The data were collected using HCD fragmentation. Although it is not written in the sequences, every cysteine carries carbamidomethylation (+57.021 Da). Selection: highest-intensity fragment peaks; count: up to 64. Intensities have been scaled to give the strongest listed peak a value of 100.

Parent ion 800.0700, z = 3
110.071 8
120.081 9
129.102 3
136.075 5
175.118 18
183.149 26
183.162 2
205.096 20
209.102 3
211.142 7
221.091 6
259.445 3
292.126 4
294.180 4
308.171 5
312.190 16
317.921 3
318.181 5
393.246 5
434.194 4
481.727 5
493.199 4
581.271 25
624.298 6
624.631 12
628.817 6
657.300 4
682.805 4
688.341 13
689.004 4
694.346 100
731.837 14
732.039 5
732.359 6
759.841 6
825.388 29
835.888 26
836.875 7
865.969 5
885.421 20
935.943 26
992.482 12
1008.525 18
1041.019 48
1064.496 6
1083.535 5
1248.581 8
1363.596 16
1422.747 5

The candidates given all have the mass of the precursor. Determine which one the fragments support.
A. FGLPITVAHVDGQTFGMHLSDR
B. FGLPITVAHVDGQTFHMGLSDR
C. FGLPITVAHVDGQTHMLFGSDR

Option C.

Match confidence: 99%
Annotated peaks: Imm-H at 110.071, Imm-F at 120.081, y1 at 175.118, int(LP-CO) at 183.149, b2 at 205.096, int(AH) at 209.102, int(LP) at 211.142, int(FGS) at 292.126, int(PIT-H2O) at 294.180, int(VAH) at 308.171, int(PIT) at 312.190, b3 at 318.181, y4 at 434.194, y8++ at 481.727, y5 at 581.271, y6 at 694.346, y13++ at 731.837, y20+++ at 732.039, y7 at 825.388, y15++ at 835.888, y16++ at 885.421, y17++ at 935.943, y18++ at 992.482, y19++ at 1041.019, y11 at 1248.581, y12 at 1363.596